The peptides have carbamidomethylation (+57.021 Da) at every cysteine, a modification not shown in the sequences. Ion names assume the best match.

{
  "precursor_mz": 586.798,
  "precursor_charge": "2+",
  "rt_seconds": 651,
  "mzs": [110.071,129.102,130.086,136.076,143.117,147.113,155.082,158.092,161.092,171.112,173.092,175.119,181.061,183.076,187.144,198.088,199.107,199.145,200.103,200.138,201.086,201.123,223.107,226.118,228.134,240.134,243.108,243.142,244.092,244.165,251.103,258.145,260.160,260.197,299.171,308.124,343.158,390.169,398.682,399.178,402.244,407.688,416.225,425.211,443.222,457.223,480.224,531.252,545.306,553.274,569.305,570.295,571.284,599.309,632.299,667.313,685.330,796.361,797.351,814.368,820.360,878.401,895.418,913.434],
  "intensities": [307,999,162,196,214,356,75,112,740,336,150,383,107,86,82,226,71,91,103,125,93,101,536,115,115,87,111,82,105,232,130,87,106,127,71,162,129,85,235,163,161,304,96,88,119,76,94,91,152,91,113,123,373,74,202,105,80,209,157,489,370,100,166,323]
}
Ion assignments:
y2 +AA 161.092
y3 +V 260.160
b2 +EA 201.086
b4 +NK 443.222
b5 +Q 571.284
b6 +N 685.330
b7 +E 814.368
b7++ 407.688
b8 +V 913.434
b8++ 457.223
b2-H2O 183.076
b4-H2O 425.211
b5-H2O 553.274
b6-H2O 667.313
b7-H2O 796.361
b7-H2O++ 398.682
b7-NH3++ 399.178
b8-H2O 895.418
a2 173.092
Call: EANKQNEVVAA (prob. 99%)
PTMs: none
Chemical formula: C48H81N15O19
Bond coverage: 7 of 10
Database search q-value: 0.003
Termini: one end was not made by the enzyme
Residues the ladder does not order: E1-A2, N3-K4

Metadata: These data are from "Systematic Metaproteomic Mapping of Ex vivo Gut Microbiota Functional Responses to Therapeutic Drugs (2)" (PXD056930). Experimental condition: organism: human gut metagenome; material: feces (ex vivo cultured gut microbiota). Protease: trypsin. The peptide ions were fragmented by HCD; the mass spectrometer was Orbitrap Exploris 480.